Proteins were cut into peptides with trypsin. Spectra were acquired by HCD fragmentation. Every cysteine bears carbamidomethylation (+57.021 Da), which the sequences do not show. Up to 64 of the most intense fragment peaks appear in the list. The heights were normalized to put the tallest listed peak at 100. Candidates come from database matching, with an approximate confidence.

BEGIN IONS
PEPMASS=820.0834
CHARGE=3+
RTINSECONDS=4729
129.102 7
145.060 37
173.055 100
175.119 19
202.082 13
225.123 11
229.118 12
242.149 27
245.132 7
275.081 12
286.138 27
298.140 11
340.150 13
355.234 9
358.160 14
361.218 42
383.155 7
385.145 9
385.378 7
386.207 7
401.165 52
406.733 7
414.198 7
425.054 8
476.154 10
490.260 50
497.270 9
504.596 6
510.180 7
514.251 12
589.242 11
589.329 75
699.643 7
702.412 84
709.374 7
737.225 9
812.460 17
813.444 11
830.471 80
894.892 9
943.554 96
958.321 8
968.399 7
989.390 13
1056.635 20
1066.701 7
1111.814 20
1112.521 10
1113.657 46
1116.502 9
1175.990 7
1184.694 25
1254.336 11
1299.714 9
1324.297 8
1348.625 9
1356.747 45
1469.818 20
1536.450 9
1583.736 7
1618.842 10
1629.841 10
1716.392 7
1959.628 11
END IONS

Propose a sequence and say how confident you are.
1. (carb)-ELDLSNNCLGDAGILQLVESVR	almost certain

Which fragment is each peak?
145.060,a1+
173.055,b1+
175.119,y1+
202.082,internal SN
229.118,internal LD
242.149,internal LQ
275.081,internal NC
286.138,b2+
355.234,internal ILQ
361.218,y3+
383.155,b3-H2O+
401.165,b3+
406.733,y7-H2O++
476.154,internal SNNC
490.260,y4+
514.251,b4+
589.329,y5+
702.412,y6+
812.460,y7-H2O+
813.444,y7-NH3+
830.471,y7+
943.554,y8+
989.390,b8+
1056.635,y9+
1113.657,y10+
1184.694,y11+
1299.714,y12+
1356.747,y13+
1469.818,y14+
1629.841,y15+

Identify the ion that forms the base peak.
m/z 173.055 is identified as b1+, representing the first residue (E), charge 1+.

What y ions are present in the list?
y1, y3, y4, y5, y6, y7, y8, y9, y10, y11, y12, y13, y14 and y15.

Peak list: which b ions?
b1, b2, b3, b4 and b8.